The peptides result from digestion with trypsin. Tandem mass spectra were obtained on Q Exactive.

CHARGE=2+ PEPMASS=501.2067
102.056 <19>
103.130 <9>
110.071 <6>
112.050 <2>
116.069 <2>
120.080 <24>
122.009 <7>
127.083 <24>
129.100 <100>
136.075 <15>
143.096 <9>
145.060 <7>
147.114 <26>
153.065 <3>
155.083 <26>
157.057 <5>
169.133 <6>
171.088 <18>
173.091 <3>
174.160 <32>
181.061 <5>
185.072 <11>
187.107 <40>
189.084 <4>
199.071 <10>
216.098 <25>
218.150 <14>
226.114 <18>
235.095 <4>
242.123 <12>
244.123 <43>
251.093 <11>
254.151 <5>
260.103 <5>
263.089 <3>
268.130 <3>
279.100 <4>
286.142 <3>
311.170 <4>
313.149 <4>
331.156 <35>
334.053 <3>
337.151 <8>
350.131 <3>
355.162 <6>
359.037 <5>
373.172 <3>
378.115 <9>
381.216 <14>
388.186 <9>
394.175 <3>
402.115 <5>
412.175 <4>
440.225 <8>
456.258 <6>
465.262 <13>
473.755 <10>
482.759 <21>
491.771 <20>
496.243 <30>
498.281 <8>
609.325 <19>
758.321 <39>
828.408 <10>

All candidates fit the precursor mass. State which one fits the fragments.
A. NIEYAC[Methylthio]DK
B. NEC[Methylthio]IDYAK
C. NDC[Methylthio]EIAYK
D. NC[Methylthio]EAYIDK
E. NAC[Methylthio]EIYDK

B

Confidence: 0.99
Fragment matches: 102.06 = Imm-E | 136.08 = Imm-Y | 147.11 = y1 | 216.10 = a2 | 218.15 = y2 | 378.12 = int. C[Methylthio]ID | 381.22 = y3 | 496.24 = y4 | 609.33 = y5 | 758.32 = y6